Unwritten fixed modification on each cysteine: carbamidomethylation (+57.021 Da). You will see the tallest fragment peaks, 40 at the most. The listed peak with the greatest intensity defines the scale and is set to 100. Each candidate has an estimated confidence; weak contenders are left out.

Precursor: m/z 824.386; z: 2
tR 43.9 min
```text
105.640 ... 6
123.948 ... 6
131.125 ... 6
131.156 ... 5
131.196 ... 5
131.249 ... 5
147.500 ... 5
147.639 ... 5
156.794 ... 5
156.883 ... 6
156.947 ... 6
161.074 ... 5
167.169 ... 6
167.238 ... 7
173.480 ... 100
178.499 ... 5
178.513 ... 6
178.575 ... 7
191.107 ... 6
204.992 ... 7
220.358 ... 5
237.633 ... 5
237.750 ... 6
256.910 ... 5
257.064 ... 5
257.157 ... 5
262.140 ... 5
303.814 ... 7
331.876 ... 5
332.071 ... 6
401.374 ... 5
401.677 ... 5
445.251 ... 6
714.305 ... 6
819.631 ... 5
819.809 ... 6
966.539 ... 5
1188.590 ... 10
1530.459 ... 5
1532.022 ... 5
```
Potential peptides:
- GMEAADSAQAAQAALDK | toss-up, 60%
Observed mass: 1646.757 Da
Fragment ions:
1188.590	y12+
262.140	y2+
161.074	a2+

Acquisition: Species of origin: Nitratidesulfovibrio vulgaris str. Hildenborough. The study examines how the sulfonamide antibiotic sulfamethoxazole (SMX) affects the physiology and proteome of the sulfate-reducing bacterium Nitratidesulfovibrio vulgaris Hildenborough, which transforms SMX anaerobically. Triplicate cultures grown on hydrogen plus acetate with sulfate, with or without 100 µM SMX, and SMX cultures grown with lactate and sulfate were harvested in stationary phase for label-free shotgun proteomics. Cell pellets freeze-thaw lysed, deoxycholate, DTT/IAA, in-solution trypsin digestion, BSA spike, C18 ziptip desalting; nanoLC C18 120-min gradient, Orbitrap Fusion positive mode, CID MS2 in ion trap, label-free. Sample details: strain: Hildenborough DSM 644; material: whole cell pellet; treatment: no sulfamethoxazole; dose: 0 µM; medium: hydrogen, acetate, sulfate; time: day 31, late stationary phase; extract: tryptic digest of crude extract. Digestion: trypsin. Which instrument and fragmentation? Orbitrap Fusion and HCD.